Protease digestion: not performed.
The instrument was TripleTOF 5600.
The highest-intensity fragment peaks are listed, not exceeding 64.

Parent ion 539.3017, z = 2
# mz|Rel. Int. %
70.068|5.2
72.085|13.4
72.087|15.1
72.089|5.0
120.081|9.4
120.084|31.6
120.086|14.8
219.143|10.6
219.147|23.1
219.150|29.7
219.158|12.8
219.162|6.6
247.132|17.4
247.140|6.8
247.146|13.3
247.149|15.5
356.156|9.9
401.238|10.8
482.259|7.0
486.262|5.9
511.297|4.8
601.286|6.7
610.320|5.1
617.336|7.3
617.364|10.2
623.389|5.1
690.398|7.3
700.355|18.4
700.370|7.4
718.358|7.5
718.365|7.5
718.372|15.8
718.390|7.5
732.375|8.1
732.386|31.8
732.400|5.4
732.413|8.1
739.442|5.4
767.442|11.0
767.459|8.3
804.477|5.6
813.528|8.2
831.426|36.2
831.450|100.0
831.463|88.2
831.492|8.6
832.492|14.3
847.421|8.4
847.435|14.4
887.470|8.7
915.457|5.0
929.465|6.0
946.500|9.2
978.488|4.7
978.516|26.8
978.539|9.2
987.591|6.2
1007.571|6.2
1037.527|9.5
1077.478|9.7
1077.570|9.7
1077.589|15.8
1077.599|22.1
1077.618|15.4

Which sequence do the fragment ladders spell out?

The precursor at m/z 539.3017, charge 2+, has a neutral mass of 1076.589 Da.

y-ion ladder, read starting at the C-terminus, from H2O plus a proton (19.018):
y2 247.132: +228.114 = a gap that fits D + L/I, or E + V (order open)
y? 617.364: +370.232 = an unassigned stretch
y? 732.386: +115.022 = D
y? 978.516: +246.130 = a gap that fits F + V (order open)
Final y -> MH+: 99.08 = V

b series (read from the N-terminus; start 1.007, a proton):
b2 247.146: +246.139 = a gap that fits F + V (order open)
b? 617.336: +370.190 = an unassigned stretch
b? 718.390: +101.054 = T
b? 831.463: +113.073 = L/I
b? 946.500: +115.037 = D
Final b -> MH+ less water: 113.09 = L/I

Between the cleavages of b 247.146 and y 978.516, by the precursor mass: 147.06 = F
Between the cleavages of b 247.146 and y 732.386, by the precursor mass: 99.07 = V
Between the cleavages of b 617.336 and y 617.364, by the precursor mass: 156.10 = R

The spectrum is assigned to VFVDRTLDL, calculated mass 1076.587 Da. These steps cannot tell L from I.

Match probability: 0.99
Peak labels:
mz,ion
247.132,y2
617.364,y5
732.386,y6
978.516,y8
247.146,b2
617.336,b5
718.390,b6
831.463,b7
946.500,b8
700.370,b6-H2O
929.465,b8-NH3
219.150,a2
690.398,a6
1077.599,parent
120.081,imm. F